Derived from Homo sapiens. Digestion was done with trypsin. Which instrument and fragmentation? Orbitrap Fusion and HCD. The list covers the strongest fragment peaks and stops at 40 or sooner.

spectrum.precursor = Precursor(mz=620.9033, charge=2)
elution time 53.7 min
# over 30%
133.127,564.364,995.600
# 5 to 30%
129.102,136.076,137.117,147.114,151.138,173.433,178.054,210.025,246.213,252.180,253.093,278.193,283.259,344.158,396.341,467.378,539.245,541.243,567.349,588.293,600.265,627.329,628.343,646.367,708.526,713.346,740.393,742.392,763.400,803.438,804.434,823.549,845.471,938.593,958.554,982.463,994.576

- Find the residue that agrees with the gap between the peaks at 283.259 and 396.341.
  Observed difference: 113.082. Matching residue: leucine or isoleucine (L/I). Residue mass: 113.084.

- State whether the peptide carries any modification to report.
  Yes, as follows: a SILAC label on K2, a SILAC label on K10 and a SILAC label on K11.

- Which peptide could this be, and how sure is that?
  LK[+4.0251]GDDLQAIK[+4.0251]K[+4.0251]
Probability correct: 0.99

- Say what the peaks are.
  133.127 is y1-18, 151.138 is y1, 246.213 is b2, 283.259 is y2, 396.341 is y3, 467.378 is y4, 564.364 is y10(2+), 646.367 is b6, 708.526 is y6, 823.549 is y7, 845.471 is b8, 938.593 is y8, 958.554 is b9, 995.600 is y9

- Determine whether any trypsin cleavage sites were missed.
  No missed sites.

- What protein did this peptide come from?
  Heterogeneous nuclear ribonucleoproteins C1/C2 (HNRNPC, P07910), residues 188 to 198.